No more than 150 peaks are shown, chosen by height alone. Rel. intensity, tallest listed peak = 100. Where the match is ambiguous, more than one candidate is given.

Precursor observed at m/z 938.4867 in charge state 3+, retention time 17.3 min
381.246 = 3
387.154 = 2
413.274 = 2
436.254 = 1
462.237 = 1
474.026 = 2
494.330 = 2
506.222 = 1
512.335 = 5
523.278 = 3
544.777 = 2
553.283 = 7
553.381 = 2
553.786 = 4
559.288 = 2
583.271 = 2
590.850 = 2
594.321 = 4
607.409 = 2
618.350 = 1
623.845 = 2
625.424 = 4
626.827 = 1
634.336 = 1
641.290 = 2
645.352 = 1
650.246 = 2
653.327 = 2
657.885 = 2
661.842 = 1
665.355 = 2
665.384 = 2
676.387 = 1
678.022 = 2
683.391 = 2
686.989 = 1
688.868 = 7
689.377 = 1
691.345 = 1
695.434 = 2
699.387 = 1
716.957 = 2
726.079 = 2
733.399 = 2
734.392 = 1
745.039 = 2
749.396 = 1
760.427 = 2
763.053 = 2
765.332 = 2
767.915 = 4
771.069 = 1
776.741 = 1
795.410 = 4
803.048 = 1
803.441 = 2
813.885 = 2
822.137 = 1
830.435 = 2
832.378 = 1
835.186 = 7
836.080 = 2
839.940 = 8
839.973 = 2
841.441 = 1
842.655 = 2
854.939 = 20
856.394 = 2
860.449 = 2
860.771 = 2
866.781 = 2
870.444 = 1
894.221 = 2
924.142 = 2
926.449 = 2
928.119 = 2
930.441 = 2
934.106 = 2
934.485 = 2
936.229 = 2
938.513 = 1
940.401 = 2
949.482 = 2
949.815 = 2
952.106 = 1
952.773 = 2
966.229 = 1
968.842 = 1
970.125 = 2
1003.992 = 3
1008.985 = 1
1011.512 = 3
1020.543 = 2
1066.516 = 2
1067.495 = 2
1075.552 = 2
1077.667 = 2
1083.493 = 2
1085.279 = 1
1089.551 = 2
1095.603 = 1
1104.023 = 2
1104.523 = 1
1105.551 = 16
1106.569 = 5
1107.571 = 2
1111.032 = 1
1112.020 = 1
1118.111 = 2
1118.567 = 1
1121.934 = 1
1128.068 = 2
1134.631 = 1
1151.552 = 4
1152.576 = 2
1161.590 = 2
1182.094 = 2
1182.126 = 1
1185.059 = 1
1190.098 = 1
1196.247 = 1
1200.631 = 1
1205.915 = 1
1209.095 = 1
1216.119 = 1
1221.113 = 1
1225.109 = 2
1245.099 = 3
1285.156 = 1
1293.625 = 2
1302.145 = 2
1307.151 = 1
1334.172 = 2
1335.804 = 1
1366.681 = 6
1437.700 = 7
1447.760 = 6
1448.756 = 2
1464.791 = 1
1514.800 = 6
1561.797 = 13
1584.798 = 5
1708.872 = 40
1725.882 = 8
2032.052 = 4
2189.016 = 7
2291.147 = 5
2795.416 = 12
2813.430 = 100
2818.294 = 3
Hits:
1) VLLSVLGN[Ammonia-loss]HQGAGFANFPSQQAASAFAK (confidence 40%)
2) VLLSVLGNHQ[Ammonia-loss]GAGFANFPSQQAASAFAK (confidence 25%)
Annotation (best match): 2813.430 precursor, 1708.872 b17, 854.939 b17^2, 1105.551 y11, 1561.797 b16, 553.283 y11^2, 1437.700 y14, 2189.016 y22, 688.868 b14^2, 1366.681 y13, 1447.760 b15, 1584.798 y15, 2291.147 b23, 512.335 b5, 553.786 y11^2 iso1, 594.321 y6, 1151.552 y23^2, 625.424 b6, 523.278 y5, 665.355 y7, 494.330 b5-H2O, 607.409 b6-H2O, 413.274 b4, 1066.516 y21^2, 544.777 y11-NH3^2, 1225.109 b25^2, 1448.756 b15 iso1, 1334.172 b27^2, 626.827 y12^2, 436.254 y4, 1008.985 y20-H2O^2, 1216.119 b25-H2O^2

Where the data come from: Proteolytic enzyme: trypsin. Mass spectrometer timsTOF Pro, fragmentation CID.